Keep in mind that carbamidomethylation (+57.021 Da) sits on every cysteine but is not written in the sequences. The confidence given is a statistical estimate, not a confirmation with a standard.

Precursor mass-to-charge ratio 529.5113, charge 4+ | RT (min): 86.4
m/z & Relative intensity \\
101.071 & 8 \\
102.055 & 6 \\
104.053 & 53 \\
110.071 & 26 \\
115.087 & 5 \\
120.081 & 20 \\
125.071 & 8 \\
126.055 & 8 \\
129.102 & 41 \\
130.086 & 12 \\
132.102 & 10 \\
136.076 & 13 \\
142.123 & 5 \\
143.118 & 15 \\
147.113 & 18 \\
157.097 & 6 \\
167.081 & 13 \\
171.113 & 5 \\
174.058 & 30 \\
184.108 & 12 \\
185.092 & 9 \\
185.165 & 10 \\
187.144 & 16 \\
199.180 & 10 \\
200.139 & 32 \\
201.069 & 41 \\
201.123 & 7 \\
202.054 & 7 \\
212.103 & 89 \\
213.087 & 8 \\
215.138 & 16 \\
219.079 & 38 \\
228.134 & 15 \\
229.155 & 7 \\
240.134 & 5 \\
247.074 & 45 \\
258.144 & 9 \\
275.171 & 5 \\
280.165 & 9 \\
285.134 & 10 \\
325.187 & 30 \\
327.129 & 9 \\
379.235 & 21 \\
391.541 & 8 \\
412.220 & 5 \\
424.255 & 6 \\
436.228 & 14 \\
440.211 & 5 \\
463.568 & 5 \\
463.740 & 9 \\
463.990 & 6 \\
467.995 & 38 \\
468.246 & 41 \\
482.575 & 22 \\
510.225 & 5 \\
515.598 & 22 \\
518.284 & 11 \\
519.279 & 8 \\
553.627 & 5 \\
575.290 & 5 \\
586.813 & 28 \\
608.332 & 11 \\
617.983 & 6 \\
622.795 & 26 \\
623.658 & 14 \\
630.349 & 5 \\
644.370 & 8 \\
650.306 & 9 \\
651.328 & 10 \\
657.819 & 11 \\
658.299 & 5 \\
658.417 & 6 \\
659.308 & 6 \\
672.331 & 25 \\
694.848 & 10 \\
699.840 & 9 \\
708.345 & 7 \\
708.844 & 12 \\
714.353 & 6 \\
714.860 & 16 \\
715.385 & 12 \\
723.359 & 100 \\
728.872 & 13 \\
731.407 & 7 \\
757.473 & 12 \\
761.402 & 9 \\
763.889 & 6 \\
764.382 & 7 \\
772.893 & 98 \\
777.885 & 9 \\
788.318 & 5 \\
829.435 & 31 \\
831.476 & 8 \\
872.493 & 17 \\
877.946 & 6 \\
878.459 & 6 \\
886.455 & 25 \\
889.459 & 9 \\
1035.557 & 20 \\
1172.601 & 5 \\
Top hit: MDPNIVGSEHYDVARGVQK 0.99
Precursor mass error: -2.5 ppm
Cleavages seen: 13 of 18
Protein match: ATP synthase F(1) complex subunit beta, mitochondrial (ATP5F1B, P06576)
Neutral mass: 2114.016 Da
Termini: one end was not made by the enzyme
Order not shown by the fragments: M1-D2, V13-V17
Annotation:
  101.07 Imm-Q
  102.06 Imm-E
  104.05 Imm-M
  110.07 Imm-H
  129.10 y1-H2O
  130.09 y1-NH3
  136.08 Imm-Y
  143.12 internal VA-CO
  147.11 y1
  157.10 internal VG
  171.11 internal VA
  184.11 internal PN-CO
  185.09 internal DP-CO
  200.14 internal NI-CO
  212.10 internal PN
  213.09 internal DP
  219.08 a2
  228.13 internal NI
  247.07 b2
  258.14 y2-NH3
  275.17 y2
  325.19 internal PNI
  327.13 internal DPN
  379.24 y7++
  391.54 y10+++
  424.26 internal PNIV
  440.21 internal DPNI
  463.57 y12+++
  468.00 y17++++
  468.25 y17++++ isotope
  482.58 y13+++
  515.60 y14+++
  518.28 y9++
  586.81 y10++
  623.66 y17+++
  651.33 y11++
  694.85 y12++
  714.35 y13-H2O++
  723.36 y13++
  757.47 y7
  763.89 y14-H2O++
  764.38 y14-NH3++
  772.89 y14++
  829.44 y15++
  872.49 y8
  877.95 y16-NH3++
  886.46 y16++
  1035.56 y9

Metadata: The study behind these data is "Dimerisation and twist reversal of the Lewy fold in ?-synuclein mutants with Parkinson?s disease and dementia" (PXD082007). The sample analysed here came from Homo sapiens. Sarkosyl-insoluble pellets dissolved in hexafluoroisopropanol, dried, reduced/alkylated in urea, digested with Lys-C then trypsin, desalted on C18/Poros R3 stage tips; label-free LC-MS/MS on Q Exactive Plus Orbitrap. Experimental condition: material: brain; extract: sarkosyl-insoluble fraction; method: label-free LC-MS/MS, Q Exactive Plus. Proteins were subjected to digestion with trypsin. Acquired with HCD fragmentation.